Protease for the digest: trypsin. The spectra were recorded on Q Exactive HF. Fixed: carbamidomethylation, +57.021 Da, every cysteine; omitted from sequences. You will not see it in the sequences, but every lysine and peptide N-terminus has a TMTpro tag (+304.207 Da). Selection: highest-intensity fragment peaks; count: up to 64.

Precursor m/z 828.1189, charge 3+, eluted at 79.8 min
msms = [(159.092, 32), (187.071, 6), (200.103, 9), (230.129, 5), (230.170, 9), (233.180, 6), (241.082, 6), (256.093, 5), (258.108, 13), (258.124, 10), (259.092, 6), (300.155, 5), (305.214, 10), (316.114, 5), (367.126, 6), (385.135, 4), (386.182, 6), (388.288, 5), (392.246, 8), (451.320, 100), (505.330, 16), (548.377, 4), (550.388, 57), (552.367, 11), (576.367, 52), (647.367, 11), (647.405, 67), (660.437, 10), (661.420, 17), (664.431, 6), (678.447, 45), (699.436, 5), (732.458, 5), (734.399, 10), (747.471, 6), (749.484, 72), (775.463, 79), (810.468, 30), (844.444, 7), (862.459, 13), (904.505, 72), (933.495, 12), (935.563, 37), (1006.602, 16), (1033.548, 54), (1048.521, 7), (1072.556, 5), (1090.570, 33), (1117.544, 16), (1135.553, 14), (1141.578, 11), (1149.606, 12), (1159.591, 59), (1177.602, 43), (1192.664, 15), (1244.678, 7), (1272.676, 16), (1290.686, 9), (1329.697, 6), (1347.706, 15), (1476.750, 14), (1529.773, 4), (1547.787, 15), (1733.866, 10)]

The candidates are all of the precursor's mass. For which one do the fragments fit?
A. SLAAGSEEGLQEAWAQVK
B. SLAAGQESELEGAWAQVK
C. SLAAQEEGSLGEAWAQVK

Choice C (SLAAQEEGSLGEAWAQVK). b and y ion matches: 14 for A, 16 for B and 21 for C.

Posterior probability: 0.99
Peak labels: 451.320 y1+; 550.388 y2+; 678.447 y3+; 749.484 y4+; 935.563 y5+; 1006.602 y6+; 1192.664 y8+; 392.246 b1+; 505.330 b2+; 576.367 b3+; 647.405 b4+; 775.463 b5+; 904.505 b6+; 1033.548 b7+; 1090.570 b8+; 1177.602 b9+; 1290.686 b10+; 1347.706 b11+; 1476.750 b12+; 1547.787 b13+; 1733.866 b14+; 660.437 y3-H2O+; 661.420 y3-NH3+; 732.458 y4-NH3+; 1072.556 b8-H2O+; 1159.591 b9-H2O+; 1272.676 b10-H2O+; 1329.697 b11-H2O+; 1529.773 b13-H2O+; 548.377 a3+; 747.471 a5+; 1149.606 a9+; 187.071 internal EG; 200.103 internal AQ; 230.129 internal AW-CO; 241.082 internal EE-H2O; 258.108 internal QE; 258.124 internal AW; 259.092 internal EE; 300.155 internal LGE; 316.114 internal EEG; 386.182 internal WAQ; 159.092 W immonium; 305.214 tag ion